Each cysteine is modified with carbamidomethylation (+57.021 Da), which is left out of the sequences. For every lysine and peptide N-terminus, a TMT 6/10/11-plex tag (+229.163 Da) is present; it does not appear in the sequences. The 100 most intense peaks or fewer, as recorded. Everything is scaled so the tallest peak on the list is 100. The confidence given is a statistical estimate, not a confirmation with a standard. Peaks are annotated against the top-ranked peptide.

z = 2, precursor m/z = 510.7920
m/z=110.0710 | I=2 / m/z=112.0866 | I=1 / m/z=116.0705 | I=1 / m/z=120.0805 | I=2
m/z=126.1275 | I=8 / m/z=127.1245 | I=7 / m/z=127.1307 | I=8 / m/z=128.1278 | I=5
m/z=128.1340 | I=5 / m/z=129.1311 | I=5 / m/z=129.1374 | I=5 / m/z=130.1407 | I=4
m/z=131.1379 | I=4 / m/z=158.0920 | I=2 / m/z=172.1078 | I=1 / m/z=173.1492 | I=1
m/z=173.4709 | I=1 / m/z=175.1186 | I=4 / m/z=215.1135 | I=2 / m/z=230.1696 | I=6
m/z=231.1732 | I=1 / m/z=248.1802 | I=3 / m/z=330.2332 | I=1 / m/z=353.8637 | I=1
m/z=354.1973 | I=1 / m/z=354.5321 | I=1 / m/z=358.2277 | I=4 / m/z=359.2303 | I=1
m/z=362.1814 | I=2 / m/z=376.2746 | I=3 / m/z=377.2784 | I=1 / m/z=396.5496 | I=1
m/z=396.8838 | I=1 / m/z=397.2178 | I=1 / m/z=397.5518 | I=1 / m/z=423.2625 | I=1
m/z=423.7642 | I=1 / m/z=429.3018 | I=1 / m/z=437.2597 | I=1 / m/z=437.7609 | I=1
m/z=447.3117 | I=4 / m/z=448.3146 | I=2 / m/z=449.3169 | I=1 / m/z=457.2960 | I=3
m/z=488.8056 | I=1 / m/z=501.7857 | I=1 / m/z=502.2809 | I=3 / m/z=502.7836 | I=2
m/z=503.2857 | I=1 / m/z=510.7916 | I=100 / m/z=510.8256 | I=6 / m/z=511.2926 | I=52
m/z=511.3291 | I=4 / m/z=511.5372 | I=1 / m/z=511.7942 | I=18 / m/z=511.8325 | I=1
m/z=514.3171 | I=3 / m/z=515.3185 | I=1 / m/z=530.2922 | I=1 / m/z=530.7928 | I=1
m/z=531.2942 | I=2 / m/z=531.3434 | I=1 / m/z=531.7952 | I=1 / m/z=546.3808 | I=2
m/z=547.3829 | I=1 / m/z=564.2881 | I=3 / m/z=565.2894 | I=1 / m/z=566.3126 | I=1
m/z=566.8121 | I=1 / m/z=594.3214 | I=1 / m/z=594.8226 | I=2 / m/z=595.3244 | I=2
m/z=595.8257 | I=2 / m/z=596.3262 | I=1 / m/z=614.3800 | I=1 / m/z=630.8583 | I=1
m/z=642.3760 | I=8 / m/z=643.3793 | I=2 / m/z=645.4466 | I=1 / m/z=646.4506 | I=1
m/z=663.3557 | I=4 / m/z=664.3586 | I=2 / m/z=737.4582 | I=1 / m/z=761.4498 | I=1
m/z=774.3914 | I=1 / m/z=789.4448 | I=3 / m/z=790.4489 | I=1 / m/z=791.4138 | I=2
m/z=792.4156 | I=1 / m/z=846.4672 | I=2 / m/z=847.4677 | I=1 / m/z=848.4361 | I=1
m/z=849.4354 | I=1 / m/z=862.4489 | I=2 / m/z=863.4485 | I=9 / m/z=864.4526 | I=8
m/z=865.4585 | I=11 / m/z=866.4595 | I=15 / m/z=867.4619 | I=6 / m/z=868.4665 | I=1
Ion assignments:
  112.0866 imm. R-NH3
  120.0805 imm. F
  126.1275 reporter
  127.1245 reporter
  127.1307 reporter
  128.1278 reporter
  128.1340 reporter
  129.1311 reporter
  129.1374 reporter
  130.1407 reporter
  131.1379 reporter
  158.0920 y1-NH3
  175.1186 y1
  215.1135 y2-NH3
  230.1696 intact tag
  231.1732 intact tag+i
  330.2332 a1
  358.2277 b1
  359.2303 b1+i
  362.1814 y3-NH3
  429.3018 a2
  457.2960 b2
  501.7857 precursor-H2O^2
  502.2809 precursor-NH3^2
  502.7836 precursor-NH3^2+i
  503.2857 precursor-NH3^2+2i
  510.7916 precursor^2
  511.2926 precursor^2+i
  511.7942 precursor^2+2i
  514.3171 b3
  515.3185 b3+i
  564.2881 y5
  565.2894 y5+i
  614.3800 a4
  642.3760 b4
  643.3793 b4+i
  663.3557 y6
  664.3586 y6+i
  761.4498 a5
  789.4448 b5
  790.4489 b5+i
  846.4672 b6
  847.4677 b6+i
Peptide: QVGQFGR (prob. 0.99)
Modified residues: only the fixed ones
Bond coverage: 6 of 6
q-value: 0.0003
Species: Chaetomium thermophilum

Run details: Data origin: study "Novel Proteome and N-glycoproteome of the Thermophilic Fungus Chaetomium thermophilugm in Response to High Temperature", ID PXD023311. The sample under study is from Thermochaetoides thermophila. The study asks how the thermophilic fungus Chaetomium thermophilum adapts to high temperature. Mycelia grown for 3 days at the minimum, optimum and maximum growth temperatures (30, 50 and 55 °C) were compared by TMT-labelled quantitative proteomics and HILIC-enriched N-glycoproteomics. Sample details: strain: CGMCC 3.17990; material: mycelium; medium: CCM medium; time: 3 days growth; temperature: 30, 50 and 55 °C mixed in one TMT set; fraction: 18. The sample was digested using trypsin. Fragmentation: HCD; instrument: Q Exactive Plus.